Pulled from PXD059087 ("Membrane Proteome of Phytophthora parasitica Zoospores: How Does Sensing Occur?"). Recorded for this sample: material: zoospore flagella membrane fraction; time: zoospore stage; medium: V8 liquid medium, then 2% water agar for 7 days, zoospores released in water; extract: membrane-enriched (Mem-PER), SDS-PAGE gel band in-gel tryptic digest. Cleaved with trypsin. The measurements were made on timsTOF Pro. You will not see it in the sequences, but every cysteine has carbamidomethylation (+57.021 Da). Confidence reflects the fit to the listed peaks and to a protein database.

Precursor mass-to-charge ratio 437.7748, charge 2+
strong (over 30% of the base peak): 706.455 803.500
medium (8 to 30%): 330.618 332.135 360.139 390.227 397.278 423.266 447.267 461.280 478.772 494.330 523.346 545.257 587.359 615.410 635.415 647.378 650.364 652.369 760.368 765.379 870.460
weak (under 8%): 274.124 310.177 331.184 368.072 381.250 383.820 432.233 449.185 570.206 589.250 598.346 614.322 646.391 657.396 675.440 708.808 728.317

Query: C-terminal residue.
K (lysine).

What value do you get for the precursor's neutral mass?
The expression (m/z − 1.00728) × 2 evaluates to 873.535 Da.

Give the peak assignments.
310.177  y_2
381.250  internal PALV
423.266  y_3
635.415  y_5
657.396  internal PALVIY
706.455  y_6
803.500  y_7

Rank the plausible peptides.
APALVIYK
Confidence in the match: 98%

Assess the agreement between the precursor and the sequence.
theoretical_mz=437.7735; error=+3.0 ppm.

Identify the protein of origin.
40S ribosomal protein S23 (AM587_10005545, A0A0W8DJX0), residues 102 to 109; number of other genes with the same peptide: 4.